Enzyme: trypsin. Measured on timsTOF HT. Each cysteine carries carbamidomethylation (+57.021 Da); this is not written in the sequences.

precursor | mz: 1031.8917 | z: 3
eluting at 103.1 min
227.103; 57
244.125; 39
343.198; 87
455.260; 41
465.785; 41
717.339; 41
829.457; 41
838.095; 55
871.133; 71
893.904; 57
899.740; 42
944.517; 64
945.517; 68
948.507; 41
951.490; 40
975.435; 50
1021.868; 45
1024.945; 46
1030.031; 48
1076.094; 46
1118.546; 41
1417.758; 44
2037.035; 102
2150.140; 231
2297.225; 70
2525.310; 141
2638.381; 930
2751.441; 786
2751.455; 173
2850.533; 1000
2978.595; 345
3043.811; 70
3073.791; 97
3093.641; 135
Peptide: QVQQTLEQEEGKPLVTDLLFNNLIVQP [probable, 90%]
Formula: C138H225N35O45; Theoretical neutral mass: 3092.6394 Da; Intensity explained: 67%; Bonds covered: 8 of 26; Neutral mass: 3092.653 Da
Interpreted peaks:
  227.103 y2-NH3
  244.125 y2
  343.198 y3
  455.260 internal NNLI
  944.517 y8
  945.517 y8 M+1
  2037.035 b18
  2150.140 b19
  2297.225 b20
  2525.310 b22
  2638.381 b23
  2751.455 b24
  2850.533 b25
  2978.595 b26
  3093.641 prec